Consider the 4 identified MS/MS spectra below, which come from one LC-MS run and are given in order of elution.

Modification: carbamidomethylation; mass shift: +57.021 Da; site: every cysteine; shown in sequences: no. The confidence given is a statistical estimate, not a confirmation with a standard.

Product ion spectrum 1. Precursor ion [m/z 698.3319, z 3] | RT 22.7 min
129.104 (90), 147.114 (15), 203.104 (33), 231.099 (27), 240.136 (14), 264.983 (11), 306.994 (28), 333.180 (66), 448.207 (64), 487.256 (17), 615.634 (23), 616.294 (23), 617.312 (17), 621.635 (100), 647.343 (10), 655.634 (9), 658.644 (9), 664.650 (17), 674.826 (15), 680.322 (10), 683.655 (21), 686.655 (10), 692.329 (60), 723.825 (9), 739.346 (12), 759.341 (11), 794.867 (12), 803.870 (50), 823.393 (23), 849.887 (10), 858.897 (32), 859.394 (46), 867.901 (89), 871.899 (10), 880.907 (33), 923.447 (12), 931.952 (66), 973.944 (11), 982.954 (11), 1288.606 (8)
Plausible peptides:
#1 TEKQEEDRATEEAKN(deam)GEK (99%)
Fragment annotation:
147.114 → y1
333.180 → y3
448.207 → y4
647.343 → y6
617.312 → y11^2
674.826 → y12^2
739.346 → y13^2
803.870 → y14^2
867.901 → y15^2
931.952 → y16^2
621.635 → y16^3
664.650 → y17^3
231.099 → b2
487.256 → b4
616.294 → b5
723.825 → b12^2
759.341 → b13^2
823.393 → b14^2
880.907 → b15^2
973.944 → b17^2
129.104 → y1-H2O
794.867 → y14-H2O^2
858.897 → y15-H2O^2
859.394 → y15-NH3^2
871.899 → b15-H2O^2
203.104 → a2
692.329 → prec-H2O^3

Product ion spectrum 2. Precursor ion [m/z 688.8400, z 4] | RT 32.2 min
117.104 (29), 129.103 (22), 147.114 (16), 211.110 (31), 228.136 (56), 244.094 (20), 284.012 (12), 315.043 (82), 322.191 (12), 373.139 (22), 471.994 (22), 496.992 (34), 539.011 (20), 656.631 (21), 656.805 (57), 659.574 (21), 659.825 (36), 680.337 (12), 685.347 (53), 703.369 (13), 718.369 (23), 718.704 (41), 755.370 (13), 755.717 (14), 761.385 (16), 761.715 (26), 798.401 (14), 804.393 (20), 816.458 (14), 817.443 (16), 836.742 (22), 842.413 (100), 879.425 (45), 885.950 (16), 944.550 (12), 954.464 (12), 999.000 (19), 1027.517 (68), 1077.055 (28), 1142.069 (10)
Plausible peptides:
#1 VQNEEVGPEHDSQ(deam)ETKKLEEGAAVK (90%)
Fragment annotation:
147.114 → y1
703.369 → y7
816.458 → y8
944.550 → y9
885.950 → y16^2
999.000 → y18^2
1027.517 → y19^2
685.347 → y19^3
1077.055 → y20^2
718.369 → y20^3
761.385 → y21^3
804.393 → y22^3
842.413 → y23^3
228.136 → b2
129.103 → y1-H2O
211.110 → b2-NH3
244.094 → internal NE
373.139 → internal NEE
718.704 → y20^3 iso1
761.715 → y21^3 iso1

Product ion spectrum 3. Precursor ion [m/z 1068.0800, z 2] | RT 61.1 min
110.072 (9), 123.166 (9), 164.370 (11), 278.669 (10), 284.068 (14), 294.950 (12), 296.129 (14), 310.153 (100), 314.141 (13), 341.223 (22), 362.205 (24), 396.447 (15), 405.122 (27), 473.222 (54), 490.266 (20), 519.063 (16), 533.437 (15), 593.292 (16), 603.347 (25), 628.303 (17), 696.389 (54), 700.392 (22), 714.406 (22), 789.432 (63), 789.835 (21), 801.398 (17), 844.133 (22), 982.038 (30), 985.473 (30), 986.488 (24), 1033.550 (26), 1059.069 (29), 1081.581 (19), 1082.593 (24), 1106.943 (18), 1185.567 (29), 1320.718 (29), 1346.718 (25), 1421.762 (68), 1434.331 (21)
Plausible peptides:
#1 TAHYKLTSTVMLWLQTNK (99%)
Fragment annotation:
362.205 → y3
490.266 → y4
603.347 → y5
789.432 → y6
1033.550 → y8
1320.718 → y11
1421.762 → y12
982.038 → y16^2
310.153 → b3
473.222 → b4
714.406 → b6
1346.718 → b12
696.389 → b6-H2O
986.488 → b9-NH3
1059.069 → prec-H2O^2
110.072 → imm. H

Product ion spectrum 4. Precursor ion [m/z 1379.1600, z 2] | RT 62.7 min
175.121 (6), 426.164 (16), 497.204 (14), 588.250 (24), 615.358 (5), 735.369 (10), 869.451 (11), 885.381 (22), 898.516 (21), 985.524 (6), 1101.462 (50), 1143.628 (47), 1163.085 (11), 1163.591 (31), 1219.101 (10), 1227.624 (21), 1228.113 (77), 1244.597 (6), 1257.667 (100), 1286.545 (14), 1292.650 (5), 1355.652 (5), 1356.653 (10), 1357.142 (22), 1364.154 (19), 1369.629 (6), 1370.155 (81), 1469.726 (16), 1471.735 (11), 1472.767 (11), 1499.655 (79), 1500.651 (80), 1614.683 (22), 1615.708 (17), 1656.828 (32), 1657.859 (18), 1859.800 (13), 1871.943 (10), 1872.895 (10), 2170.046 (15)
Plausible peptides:
#1 (carb)-MEERPAETNANVDNSASPSVAQLAGR (90%)
Fragment annotation:
175.121 → y1
615.358 → y6
898.516 → y9
985.524 → y10
1143.628 → y12
1257.667 → y13
1471.735 → y15
1656.828 → y17
1871.943 → y19
1163.085 → y23^2
1227.624 → y24^2
1101.462 → b9
1286.545 → b11
1500.651 → b13
1614.683 → b14
1859.800 → b17
1355.652 → y14-NH3
1219.101 → y24-NH3^2
1370.155 → prec-H2O^2

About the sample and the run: Source species: Homo sapiens. Proteolysis: trypsin. Dissociation method: HCD.